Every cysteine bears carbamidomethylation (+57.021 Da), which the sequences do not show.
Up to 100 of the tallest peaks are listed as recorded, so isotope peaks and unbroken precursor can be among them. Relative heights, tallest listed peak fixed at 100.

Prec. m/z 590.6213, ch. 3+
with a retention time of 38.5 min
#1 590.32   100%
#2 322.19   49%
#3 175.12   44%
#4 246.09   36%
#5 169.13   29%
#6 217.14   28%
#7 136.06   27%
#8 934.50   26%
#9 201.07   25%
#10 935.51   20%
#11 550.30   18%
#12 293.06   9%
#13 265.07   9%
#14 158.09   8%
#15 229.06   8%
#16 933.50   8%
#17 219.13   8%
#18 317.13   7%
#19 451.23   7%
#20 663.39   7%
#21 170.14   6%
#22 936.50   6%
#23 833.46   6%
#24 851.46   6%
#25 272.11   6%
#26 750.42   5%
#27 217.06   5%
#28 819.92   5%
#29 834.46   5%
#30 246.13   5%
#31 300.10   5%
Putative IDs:
1) MNATTERDTSIVEFR (0.99)
Modifications: none
Chemical formula: C73H120N22O27S
Calculated monoisotopic mass: 1768.8414 Da
Explained intensity: 40%
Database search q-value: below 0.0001
Residues the ladder does not order: M1-N2, T4-D8
Ion assignments: y1-NH3+ 158.09 | y1+ 175.12 | b2-NH3+ 229.06 | b2+ 246.09 | b3-NH3+ 300.10 | b3+ 317.13 | y2+ 322.19 | y3+ 451.23 | y4+ 550.30 | y5+ 663.39 | y6+ 750.42 | y7-H2O+ 833.46 | y7-H2O+ isotope 834.46 | y7+ 851.46

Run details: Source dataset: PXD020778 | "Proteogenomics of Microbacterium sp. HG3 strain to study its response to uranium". The analysed material came from Microbacterium sp. Protein digestion was performed with trypsin. The data come from Q Exactive HF.